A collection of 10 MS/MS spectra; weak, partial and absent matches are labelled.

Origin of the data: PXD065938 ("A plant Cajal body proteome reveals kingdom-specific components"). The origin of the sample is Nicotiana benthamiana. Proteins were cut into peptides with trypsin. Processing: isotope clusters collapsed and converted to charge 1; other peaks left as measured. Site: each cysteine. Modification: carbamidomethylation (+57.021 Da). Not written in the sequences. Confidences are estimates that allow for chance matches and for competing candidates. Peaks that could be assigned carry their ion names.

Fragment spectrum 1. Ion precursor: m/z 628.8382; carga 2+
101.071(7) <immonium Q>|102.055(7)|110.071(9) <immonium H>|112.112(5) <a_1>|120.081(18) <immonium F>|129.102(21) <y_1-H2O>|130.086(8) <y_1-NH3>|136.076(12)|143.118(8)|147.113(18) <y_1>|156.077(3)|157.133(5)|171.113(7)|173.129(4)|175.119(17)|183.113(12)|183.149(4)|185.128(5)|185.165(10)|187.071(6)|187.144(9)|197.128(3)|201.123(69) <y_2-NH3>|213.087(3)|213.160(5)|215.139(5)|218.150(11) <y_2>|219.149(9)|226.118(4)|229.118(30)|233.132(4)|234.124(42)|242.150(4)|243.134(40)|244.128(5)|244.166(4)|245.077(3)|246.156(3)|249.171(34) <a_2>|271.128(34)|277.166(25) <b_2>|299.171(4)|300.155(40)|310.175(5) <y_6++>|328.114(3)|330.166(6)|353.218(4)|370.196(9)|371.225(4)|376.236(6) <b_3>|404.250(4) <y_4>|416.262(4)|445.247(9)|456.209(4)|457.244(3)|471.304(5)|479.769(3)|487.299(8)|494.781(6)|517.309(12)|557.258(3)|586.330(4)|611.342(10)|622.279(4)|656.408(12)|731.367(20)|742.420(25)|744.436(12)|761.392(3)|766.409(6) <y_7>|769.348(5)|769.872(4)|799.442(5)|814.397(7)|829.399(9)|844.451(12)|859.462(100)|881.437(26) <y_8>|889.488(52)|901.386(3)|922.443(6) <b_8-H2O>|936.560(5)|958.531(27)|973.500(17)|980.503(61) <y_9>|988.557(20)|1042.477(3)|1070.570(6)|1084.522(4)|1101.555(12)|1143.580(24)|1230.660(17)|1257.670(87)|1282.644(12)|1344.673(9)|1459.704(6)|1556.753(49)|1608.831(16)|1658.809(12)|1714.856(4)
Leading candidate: [Delta:H(2)C(2)]-IHVDFSQSVAK, 0.75
Measured neutral mass: 1255.662 Da

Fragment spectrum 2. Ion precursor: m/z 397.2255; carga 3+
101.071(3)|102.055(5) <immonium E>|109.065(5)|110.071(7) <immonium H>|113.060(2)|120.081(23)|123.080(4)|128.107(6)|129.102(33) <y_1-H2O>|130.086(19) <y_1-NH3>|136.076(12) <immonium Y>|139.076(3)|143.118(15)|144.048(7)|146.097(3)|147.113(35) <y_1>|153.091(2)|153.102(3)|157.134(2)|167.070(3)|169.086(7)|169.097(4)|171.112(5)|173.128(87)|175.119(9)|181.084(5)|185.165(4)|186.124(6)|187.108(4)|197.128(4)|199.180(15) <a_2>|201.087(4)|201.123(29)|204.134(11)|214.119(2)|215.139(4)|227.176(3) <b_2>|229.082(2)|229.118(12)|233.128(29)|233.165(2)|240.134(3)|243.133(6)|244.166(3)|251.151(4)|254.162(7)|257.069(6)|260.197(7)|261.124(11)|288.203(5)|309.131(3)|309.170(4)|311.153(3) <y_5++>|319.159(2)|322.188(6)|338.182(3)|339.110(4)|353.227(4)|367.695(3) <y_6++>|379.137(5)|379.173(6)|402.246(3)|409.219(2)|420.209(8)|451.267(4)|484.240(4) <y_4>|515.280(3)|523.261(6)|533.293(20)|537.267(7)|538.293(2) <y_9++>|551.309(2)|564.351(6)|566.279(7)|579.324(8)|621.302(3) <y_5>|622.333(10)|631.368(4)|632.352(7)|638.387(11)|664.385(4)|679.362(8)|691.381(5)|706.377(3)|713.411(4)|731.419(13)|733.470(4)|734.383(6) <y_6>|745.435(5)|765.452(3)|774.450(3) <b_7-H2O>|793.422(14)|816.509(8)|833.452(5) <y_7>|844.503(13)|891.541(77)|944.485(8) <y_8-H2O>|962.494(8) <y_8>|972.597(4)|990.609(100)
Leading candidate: IIEVLHSSYK via the M+1 peak, 0.90
Molecular formula: C55H89N13O16
Bond coverage: 7 of 9
Measured neutral mass: 1188.655 Da (M+1 peak)
Order taken from the database: S7-Y9

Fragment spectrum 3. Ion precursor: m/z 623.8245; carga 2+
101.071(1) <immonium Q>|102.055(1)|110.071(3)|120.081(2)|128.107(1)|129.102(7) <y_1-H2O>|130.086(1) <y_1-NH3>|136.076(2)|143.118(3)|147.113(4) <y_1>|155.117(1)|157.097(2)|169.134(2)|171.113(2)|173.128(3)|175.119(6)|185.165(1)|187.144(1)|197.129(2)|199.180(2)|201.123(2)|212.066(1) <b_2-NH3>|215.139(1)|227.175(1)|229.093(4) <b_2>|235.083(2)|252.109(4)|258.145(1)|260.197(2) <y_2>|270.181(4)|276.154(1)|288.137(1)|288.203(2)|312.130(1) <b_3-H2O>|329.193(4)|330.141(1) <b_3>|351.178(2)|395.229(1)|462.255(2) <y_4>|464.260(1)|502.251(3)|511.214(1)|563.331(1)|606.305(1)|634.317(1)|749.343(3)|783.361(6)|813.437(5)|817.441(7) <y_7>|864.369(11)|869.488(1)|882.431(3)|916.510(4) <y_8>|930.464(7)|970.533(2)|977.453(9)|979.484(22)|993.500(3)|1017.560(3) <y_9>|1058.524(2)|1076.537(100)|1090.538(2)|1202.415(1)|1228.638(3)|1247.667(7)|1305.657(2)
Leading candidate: NNTVNQLSDIK via the M+1 peak, 0.85
Molecular formula: C51H88N16O20
Bond coverage: 6 of 10
Measured neutral mass: 1245.634 Da (M+1 peak)
Order taken from the database: N5-L7, S8-D9

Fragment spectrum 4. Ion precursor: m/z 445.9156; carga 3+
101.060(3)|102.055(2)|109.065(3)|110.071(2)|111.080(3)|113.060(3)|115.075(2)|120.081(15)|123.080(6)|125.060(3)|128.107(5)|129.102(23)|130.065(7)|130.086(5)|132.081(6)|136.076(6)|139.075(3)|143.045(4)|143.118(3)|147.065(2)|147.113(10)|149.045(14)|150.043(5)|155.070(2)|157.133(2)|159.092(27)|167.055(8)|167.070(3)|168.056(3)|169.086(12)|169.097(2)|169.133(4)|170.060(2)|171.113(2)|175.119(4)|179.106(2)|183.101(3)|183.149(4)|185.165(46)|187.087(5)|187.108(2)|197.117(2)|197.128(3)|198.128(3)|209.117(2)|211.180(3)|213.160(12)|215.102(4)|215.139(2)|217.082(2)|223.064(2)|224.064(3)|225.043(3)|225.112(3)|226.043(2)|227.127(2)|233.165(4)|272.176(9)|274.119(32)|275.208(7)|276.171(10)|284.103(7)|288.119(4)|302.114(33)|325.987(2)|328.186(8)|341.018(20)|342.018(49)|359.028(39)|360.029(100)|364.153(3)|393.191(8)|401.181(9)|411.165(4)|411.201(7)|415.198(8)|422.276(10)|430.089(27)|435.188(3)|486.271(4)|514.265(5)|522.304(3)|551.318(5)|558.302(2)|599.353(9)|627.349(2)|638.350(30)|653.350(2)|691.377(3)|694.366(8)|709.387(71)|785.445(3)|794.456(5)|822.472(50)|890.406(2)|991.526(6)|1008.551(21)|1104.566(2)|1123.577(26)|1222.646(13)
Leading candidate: unidentified
Measured neutral mass: 1334.725 Da

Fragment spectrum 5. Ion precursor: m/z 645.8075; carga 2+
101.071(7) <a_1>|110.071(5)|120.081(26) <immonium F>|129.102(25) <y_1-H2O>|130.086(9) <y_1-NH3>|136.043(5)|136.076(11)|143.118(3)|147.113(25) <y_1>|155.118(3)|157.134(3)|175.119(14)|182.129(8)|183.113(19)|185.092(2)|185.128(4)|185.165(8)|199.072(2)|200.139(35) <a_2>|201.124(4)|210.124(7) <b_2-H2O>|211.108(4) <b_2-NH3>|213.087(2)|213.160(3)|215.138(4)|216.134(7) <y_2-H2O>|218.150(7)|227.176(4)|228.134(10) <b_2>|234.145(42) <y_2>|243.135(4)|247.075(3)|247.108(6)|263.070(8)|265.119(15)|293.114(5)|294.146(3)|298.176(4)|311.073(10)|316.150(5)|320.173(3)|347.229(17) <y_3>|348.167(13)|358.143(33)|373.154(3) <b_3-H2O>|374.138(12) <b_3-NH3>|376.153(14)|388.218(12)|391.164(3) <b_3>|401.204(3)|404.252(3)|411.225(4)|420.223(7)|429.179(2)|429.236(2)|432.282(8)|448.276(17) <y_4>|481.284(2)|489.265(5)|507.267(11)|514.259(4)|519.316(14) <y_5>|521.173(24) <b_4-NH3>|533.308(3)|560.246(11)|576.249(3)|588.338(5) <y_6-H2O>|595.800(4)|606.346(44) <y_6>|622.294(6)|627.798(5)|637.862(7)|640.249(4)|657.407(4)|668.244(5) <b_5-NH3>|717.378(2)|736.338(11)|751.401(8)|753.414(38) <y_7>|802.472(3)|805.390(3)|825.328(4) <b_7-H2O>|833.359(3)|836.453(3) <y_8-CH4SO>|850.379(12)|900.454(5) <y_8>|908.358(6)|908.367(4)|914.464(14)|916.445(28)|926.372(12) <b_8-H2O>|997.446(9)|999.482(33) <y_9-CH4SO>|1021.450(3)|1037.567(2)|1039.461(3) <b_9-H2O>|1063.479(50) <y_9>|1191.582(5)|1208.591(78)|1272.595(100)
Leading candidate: QVM[Dioxidation]M[Oxidation]FSATLSK, 0.90
Molecular formula: C54H91N13O19S2
Bond coverage: 9 of 10
Measured neutral mass: 1289.600 Da
Order taken from the database: Q1-V2

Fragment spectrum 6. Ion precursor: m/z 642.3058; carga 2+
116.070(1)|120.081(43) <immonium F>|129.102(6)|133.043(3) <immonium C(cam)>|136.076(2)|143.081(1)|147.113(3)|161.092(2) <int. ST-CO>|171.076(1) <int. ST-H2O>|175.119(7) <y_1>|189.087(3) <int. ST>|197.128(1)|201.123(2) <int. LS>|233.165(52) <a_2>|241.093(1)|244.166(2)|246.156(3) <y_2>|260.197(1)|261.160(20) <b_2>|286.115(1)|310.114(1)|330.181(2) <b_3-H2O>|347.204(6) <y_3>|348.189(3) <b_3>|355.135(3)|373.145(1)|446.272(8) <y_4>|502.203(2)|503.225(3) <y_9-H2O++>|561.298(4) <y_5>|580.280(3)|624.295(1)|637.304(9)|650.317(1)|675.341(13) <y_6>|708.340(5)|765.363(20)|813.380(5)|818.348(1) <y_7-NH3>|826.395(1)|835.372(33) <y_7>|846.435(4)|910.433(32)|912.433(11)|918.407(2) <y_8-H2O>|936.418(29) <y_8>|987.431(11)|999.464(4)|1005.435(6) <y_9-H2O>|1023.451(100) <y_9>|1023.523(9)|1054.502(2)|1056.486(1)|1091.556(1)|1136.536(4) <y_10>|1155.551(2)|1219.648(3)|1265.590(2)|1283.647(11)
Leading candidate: FLSTCNDVTAR, 0.75
Measured neutral mass: 1282.597 Da

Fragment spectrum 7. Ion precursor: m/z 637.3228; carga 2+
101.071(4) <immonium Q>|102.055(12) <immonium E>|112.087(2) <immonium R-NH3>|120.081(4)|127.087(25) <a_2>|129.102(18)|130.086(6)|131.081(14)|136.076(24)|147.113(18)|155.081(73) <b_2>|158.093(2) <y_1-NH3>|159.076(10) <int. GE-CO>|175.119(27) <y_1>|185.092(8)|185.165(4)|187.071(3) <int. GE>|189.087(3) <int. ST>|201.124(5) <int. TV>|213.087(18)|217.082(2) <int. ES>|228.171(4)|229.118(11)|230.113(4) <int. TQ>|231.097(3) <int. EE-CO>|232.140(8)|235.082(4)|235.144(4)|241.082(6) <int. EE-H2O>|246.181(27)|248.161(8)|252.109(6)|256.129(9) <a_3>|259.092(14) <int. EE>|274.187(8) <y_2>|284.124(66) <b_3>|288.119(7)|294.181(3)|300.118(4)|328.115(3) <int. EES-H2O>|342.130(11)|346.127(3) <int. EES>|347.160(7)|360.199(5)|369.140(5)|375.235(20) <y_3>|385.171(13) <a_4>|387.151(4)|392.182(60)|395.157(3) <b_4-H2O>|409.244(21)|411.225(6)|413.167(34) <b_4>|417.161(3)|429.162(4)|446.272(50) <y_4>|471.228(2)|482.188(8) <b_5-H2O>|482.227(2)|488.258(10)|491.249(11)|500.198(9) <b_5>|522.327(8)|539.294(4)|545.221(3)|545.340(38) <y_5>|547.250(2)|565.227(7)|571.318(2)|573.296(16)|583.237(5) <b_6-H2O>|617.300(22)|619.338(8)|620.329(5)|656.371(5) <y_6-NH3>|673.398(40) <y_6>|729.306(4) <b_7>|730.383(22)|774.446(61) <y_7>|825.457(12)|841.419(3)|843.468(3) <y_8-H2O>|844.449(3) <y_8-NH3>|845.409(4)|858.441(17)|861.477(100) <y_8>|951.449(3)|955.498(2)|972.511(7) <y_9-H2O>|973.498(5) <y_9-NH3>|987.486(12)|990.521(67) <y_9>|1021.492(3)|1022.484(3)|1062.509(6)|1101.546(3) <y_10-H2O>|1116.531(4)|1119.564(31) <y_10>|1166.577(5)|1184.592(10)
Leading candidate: [Delta:H(2)C(2)]-AGEESTQVATVR, 0.85
Bond coverage: 10 of 11
From protein: Protein TIC 62, chloroplastic (LOC104224400, A0A1U7WAS8)
Measured neutral mass: 1272.631 Da
Order taken from the database: A1-G2

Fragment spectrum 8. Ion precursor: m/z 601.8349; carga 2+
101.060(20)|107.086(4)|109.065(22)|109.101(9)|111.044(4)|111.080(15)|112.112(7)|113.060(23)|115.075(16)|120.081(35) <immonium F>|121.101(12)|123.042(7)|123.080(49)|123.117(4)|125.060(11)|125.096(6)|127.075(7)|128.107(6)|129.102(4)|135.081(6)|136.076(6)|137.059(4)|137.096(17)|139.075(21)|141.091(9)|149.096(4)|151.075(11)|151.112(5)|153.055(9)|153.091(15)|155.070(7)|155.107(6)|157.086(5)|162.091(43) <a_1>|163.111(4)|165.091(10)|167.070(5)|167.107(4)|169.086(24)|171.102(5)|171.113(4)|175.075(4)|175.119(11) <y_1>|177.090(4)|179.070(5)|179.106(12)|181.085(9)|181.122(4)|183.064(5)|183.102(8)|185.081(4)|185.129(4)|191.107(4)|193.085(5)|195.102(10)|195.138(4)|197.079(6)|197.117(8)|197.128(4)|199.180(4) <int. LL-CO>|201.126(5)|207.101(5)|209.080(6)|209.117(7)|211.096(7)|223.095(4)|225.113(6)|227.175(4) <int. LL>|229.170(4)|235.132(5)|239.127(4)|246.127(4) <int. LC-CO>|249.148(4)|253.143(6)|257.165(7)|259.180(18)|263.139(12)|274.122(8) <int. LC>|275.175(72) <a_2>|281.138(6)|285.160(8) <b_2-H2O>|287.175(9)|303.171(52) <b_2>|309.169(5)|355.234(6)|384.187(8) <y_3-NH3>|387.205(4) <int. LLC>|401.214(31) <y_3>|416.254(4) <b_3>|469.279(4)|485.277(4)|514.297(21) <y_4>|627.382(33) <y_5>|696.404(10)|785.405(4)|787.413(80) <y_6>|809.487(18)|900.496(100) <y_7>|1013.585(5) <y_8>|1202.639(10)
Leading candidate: [Acetyl]-FLLCLLPER, 0.50; or [Acetyl]-FLLCILPER, 0.35
I/L variants: identical fragment masses.
Measured neutral mass: 1201.655 Da

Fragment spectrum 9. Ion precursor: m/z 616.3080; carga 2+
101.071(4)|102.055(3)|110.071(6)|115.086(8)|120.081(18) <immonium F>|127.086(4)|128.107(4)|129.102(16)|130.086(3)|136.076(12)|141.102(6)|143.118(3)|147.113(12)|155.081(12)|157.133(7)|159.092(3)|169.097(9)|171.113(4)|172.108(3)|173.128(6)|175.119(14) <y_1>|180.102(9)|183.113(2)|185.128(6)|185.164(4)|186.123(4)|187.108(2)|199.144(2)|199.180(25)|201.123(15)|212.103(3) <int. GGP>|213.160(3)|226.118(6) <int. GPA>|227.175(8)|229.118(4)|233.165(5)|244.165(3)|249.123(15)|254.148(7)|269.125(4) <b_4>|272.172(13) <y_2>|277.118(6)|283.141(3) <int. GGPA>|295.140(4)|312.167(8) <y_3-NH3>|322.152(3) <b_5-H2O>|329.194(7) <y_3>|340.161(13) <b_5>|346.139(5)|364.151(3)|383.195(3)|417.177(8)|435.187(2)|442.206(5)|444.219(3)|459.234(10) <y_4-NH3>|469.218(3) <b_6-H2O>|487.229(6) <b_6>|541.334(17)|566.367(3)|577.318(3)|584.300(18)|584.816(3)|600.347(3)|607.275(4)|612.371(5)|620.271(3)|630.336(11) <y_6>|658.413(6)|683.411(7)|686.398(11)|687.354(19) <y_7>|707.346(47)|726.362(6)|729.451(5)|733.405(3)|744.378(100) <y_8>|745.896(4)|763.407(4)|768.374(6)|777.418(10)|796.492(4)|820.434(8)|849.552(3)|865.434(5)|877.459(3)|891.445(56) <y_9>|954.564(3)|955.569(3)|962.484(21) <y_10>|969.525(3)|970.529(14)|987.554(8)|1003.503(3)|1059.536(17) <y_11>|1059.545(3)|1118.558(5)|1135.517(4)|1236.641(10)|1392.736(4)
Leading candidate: GGGPAFGGPGFGPR via the M+1 peak, 0.99
Molecular formula: C56H79N17O15
Bond coverage: 9 of 13
From protein: Flowering time control protein FCA (LOC107794627, A0A1S4A7K9)
Measured neutral mass: 1230.601 Da (M+1 peak)
Order taken from the database: P9-F11

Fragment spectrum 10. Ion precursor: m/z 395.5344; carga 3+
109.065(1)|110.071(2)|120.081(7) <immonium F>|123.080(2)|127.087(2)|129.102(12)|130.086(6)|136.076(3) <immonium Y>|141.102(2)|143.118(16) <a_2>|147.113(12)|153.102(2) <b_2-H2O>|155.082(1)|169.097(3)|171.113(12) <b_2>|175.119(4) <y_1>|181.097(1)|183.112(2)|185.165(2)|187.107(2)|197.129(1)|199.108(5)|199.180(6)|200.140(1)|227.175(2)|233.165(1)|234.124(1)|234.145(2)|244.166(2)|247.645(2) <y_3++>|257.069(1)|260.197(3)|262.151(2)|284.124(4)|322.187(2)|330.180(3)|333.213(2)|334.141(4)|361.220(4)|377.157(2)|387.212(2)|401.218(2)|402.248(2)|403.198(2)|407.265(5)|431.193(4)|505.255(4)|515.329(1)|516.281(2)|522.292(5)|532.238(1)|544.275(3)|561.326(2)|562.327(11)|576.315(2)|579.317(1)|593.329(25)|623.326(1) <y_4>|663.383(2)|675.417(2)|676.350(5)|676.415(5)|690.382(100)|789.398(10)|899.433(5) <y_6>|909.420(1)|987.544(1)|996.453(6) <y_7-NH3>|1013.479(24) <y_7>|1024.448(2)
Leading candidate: GLNFEEYRR via the M+1 peak, 0.98
Molecular formula: C52H78N16O16
Bond coverage: 5 of 8
Measured neutral mass: 1183.581 Da (M+1 peak)
Order taken from the database: G1-L2, F4-E5, Y7-R8